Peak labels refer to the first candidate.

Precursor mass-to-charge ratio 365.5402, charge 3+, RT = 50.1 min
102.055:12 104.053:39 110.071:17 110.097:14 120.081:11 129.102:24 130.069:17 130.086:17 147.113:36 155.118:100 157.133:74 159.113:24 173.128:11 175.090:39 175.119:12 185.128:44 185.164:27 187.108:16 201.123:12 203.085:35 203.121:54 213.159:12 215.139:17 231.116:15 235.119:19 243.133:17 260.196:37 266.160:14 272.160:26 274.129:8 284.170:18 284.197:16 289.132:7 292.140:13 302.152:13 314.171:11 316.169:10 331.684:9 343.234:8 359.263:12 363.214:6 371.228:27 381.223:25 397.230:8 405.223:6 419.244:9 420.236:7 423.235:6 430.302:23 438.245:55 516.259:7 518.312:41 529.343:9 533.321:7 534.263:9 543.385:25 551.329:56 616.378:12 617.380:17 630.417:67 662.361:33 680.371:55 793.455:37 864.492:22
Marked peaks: y1 147.113, y2 284.170, y3 381.223, y4 438.245, y5 551.329, y6 680.371, y7 793.455, y7^2 397.230, y8 864.492, b2 231.116, b3 302.152, y1-18 129.102, y1-17 130.086, y2-18 266.160, y3-18 363.214, y4-18 420.236, y6-18 662.361, y6-18^2 331.684, a2 203.121, internal-GPH 292.140, internal-ALE 314.171, internal-MAL 316.169, internal-LGPH 405.223, E immonium 102.055, M immonium 104.053, H immonium 110.071
Proposed peptides:
  VMALELGPHK (very strong)
Modifications: none | Chemical formula: C49H83N13O13S | Precursor error: +3.1 ppm | From protein: L-xylulose reductase (DCXR, Q7Z4W1) | Observed mass: 1093.599 Da | Residues whose order the peaks leave open: V1-M2

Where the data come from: The sample under study is from Homo sapiens. Conditions of this sample: strain: VCaP; material: prostate cancer cell line. Peptides were generated by digestion with trypsin. Setup: Q Exactive Plus, HCD.